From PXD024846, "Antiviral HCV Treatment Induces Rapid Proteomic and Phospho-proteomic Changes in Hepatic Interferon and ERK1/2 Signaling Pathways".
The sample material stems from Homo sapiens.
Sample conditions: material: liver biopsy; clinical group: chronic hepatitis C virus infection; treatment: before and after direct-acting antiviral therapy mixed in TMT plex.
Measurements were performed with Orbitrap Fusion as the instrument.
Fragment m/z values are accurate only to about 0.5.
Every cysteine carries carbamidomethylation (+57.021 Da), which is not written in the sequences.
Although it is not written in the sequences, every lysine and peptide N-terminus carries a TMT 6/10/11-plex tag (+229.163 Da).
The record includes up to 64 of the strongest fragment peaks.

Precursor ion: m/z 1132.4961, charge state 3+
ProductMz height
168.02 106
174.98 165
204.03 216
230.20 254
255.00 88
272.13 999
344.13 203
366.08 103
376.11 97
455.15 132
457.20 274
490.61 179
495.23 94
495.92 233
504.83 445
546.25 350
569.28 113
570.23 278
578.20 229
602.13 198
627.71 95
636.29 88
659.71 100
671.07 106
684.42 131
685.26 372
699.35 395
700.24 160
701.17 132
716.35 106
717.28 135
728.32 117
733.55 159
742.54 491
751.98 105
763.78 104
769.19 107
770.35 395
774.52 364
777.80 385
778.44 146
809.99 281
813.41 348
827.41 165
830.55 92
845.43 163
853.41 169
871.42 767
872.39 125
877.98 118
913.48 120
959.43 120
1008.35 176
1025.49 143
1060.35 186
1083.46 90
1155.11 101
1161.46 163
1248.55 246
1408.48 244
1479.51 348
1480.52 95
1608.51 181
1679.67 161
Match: NIIEATHM[Oxidation]YDNAAEACSTTEEVFNS[Phospho]PR (99%)
Protein's organism: Homo sapiens; Neutral mass: 3394.466 Da
Fragment matches:
- y1, 174.98
- y2, 272.13
- y5, 700.24
- b1, 344.13
- b2, 457.20
- b3, 570.23
- b4, 699.35
- b5, 770.35
- b6, 871.42
- b7, 1008.35
- b7 2+, 504.83
- b8 2+, 578.20
- b9 2+, 659.71
- b10 2+, 717.28
- b11 2+, 774.52
- b12 2+, 809.99
- b16 2+, 1025.49
- b24 2+, 1479.51
- y2-NH3, 255.00
- y4-H3PO4, 455.15
- y5-H3PO4, 602.13
- y8-H3PO4, 959.43
- y10-H3PO4, 1161.46
- y11-H3PO4, 1248.55
- y12-H3PO4, 1408.48
- y15-H3PO4, 1679.67
- b6-H2O, 853.41
- b6 isotope, 872.39